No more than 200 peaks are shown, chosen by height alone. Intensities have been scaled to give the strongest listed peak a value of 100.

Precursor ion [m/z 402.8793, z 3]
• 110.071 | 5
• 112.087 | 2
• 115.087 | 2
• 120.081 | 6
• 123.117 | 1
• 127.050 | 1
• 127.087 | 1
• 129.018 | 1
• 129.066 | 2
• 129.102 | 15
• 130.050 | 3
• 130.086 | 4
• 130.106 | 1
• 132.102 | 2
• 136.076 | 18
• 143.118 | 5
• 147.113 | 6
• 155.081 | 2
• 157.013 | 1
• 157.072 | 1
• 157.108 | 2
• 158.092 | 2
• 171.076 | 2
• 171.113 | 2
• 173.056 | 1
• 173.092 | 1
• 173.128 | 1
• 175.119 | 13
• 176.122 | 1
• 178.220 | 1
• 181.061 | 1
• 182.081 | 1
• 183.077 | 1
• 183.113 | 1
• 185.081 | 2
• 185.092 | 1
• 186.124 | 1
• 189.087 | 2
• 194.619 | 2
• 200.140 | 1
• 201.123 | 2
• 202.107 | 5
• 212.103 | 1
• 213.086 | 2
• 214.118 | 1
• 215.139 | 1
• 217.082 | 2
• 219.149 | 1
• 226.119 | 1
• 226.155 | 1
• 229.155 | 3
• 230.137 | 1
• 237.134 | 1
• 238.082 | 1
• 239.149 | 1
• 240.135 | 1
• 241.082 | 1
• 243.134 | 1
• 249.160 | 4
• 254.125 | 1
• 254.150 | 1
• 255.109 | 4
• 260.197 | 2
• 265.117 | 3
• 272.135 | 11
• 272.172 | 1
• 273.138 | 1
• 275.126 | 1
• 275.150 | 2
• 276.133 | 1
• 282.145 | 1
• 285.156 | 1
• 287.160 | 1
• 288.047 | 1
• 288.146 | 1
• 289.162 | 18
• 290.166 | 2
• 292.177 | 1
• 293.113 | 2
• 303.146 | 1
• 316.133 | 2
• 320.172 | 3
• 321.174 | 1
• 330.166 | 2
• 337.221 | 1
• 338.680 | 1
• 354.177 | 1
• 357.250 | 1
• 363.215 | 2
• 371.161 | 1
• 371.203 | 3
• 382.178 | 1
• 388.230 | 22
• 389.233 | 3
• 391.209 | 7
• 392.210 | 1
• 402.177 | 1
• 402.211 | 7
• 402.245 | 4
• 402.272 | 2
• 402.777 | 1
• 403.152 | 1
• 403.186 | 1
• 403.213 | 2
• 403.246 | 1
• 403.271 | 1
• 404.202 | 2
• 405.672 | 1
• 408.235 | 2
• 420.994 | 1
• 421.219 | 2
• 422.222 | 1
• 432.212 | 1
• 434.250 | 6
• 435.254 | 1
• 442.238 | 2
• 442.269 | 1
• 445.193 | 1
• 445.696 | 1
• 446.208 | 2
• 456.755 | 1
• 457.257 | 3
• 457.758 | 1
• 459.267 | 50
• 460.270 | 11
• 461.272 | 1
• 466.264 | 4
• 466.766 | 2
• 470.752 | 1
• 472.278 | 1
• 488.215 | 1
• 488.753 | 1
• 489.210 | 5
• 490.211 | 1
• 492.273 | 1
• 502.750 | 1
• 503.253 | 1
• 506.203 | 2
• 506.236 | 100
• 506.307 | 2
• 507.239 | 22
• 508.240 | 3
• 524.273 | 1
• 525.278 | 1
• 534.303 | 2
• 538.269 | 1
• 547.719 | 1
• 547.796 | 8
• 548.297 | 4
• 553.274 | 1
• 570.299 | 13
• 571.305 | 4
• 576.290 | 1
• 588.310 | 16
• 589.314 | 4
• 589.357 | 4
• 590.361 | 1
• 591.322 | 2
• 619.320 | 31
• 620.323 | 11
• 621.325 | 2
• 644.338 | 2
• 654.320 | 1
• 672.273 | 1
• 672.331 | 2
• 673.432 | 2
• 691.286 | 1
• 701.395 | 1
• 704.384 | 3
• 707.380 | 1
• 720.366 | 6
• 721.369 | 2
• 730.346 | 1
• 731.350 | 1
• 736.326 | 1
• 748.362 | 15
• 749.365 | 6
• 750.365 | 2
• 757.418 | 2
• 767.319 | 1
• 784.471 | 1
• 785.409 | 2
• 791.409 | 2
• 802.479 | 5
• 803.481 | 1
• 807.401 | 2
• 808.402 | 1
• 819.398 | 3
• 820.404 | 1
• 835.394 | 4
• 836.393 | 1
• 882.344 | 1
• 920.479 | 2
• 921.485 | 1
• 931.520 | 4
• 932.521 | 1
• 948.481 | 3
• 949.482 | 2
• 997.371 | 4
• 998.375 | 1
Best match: RYADLEAVNR
Match probability: 99%
Formula: C51H83N17O17 | Calculated monoisotopic mass: 1205.6153 Da | Matched intensity: 62% | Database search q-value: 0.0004 | Observed mass: 1205.616 Da | Order not shown by the fragments: R1-Y2
Assigned peaks: 112.09 is immonium R-NH3; 136.08 is immonium Y; 143.12 is int(AV-CO); 157.11 is y1-H2O; 158.09 is y1-NH3; 171.11 is int(AV); 175.12 is y1; 176.12 is y1 isotope; 186.12 is int(VN-CO); 194.62 is y3++; 214.12 is int(VN); 215.14 is int(LE-CO); 230.14 is y4++; 243.13 is int(LE); 272.14 is y2-NH3; 273.14 is y2-NH3 isotope; 285.16 is int(AVN); 289.16 is y2; 290.17 is y2 isotope; 292.18 is a2; 303.15 is b2-NH3; 320.17 is b2; 321.17 is b2 isotope; 363.22 is a3; 371.20 is y3-NH3; 388.23 is y3; 389.23 is y3 isotope; 391.21 is b3; 392.21 is b3 isotope; 442.24 is y4-NH3; 459.27 is y4; 460.27 is y4 isotope; 461.27 is y4 2nd isotope; 489.21 is b4-NH3; 490.21 is b4-NH3 isotope; 506.24 is b4; 507.24 is b4 isotope; 508.24 is b4 2nd isotope; 570.30 is y5-H2O; 571.31 is y5-H2O isotope; 588.31 is y5; 589.31 is y5 isotope; 591.32 is a5; 619.32 is b5; 620.32 is b5 isotope; 621.33 is b5 2nd isotope; 701.40 is y6; 720.37 is a6; 721.37 is a6 isotope; 730.35 is b6-H2O; 748.36 is b6; 749.37 is b6 isotope; 750.37 is b6 2nd isotope; 791.41 is a7; 819.40 is b7; 820.40 is b7 isotope

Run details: Species sampled: Homo sapiens. The study maps HLA class I peptides presented by primary hepatocytes isolated from liver tissue of patients with HBV infection and/or hepatocellular carcinoma, to find HBV-derived and tumour-associated antigen peptides for immunotherapy. Hepatocytes from tumour-free and tumour tissues were isolated without perfusion, HLA-I complexes were immunoprecipitated, and the eluted peptides were identified by LC-MS/MS. Sample details: extract: HLA-I bound peptides (immunoprecipitation). No digest: the peptides were measured without adding a protease. Fragmentation was carried out by HCD, with Orbitrap Fusion Lumos as the instrument.